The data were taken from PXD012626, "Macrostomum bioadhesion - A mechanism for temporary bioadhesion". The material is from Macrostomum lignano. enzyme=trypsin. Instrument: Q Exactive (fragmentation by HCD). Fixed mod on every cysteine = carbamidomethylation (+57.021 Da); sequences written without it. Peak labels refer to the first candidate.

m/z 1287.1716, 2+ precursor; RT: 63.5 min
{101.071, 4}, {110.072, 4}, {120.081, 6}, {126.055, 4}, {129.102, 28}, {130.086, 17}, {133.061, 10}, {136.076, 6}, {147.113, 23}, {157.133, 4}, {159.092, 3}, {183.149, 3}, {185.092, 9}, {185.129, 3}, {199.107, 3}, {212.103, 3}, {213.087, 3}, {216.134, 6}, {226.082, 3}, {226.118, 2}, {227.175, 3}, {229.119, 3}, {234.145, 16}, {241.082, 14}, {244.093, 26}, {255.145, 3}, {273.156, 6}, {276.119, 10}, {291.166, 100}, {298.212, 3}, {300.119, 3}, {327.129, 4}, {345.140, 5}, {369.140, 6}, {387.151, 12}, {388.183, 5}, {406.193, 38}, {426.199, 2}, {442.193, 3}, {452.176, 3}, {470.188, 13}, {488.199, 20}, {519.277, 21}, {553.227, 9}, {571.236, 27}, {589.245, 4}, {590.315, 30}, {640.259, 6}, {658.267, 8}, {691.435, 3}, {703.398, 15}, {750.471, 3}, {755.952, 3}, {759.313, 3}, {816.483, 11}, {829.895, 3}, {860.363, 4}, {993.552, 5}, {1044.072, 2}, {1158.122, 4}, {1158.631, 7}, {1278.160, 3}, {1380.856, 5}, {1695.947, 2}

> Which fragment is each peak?
y3 = 291.166; y4 = 406.193; y6 = 590.315; y1-H2O = 129.102; b5-H2O = 571.236; internal-DQ = 244.093; y1 = 147.113; y5 = 519.277; b4 = 488.199; y1-NH3 = 130.086; y2 = 234.145; y7 = 703.398; b2-H2O = 241.082; b4-H2O = 470.188; b3 = 387.151; y8 = 816.483; b6-H2O = 658.267; y22++ iso1 = 1158.631; y2-H2O = 216.134; y3-H2O = 273.156; b3-H2O = 369.140; internal-DQT = 345.140; y13 = 1380.856; y4-H2O = 388.183; internal-DQT-H2O = 327.129; b5 = 589.245; internal-LA-CO = 157.133; b8-H2O = 860.363; imm(Q) = 101.071; y22++ = 1158.122; internal-LL = 227.175; internal-LLA = 298.212; prec-H2O++ = 1278.160; b7-H2O = 759.313; internal-ID = 229.119; b15++ = 829.895; internal-LA = 185.129

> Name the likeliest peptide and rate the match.
(ac)-TDQTTSTTGEEPLRVVLLAIDGSK
Confidence: almost certain, 99%

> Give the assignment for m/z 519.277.
It is y5 at m/z 519.277: the last 5 residues (IDGSK), charge 1+.

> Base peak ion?
Identity of m/z 291.166: y3 - the last 3 residues (GSK), charge 1+.

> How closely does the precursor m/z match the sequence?
Expected m/z 1287.1689; deviation +2.1 ppm.

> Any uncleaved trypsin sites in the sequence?
Yes: after R14 (1 in all).